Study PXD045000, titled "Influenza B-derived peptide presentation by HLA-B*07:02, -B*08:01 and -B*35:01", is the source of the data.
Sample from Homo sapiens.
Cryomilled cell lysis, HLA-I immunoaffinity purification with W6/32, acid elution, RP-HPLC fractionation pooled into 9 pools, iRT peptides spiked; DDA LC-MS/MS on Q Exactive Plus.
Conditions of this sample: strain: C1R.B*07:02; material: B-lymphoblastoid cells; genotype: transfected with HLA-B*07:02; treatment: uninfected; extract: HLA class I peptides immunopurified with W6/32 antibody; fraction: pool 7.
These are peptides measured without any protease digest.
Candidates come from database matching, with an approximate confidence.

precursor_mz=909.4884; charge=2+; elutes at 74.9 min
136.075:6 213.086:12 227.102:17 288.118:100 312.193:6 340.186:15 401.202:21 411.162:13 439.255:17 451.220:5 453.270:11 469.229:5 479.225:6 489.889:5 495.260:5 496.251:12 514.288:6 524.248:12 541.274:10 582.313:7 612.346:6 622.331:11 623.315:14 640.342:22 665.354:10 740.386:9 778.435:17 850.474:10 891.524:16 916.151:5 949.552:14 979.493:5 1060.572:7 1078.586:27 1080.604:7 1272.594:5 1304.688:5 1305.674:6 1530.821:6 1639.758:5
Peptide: QQNGIVPIVEPEILPDG
Probability: 99%
Next best: -
Elemental formula: C81H132N20O27 | Monoisotopic mass: 1816.9571 Da | Explained intensity: 75% | Bond coverage: 8 of 16 | Measured neutral mass: 1816.962 Da
Explained peaks: y3 288.118, y4 401.202, y5 514.288, y7 740.386, b5 541.274, b6 640.342, b8 850.474, b9 949.552, b10 1078.586, b12 1304.688, b4-NH3 411.162, b5-NH3 524.248, b6-H2O 622.331, b6-NH3 623.315, b10-H2O 1060.572, a6 612.346, int PD 213.086, int EP 227.102, int PEI 340.186, int PIVE 439.255, int PEIL 453.270, int EPEI 469.229, int PIVEPE 665.354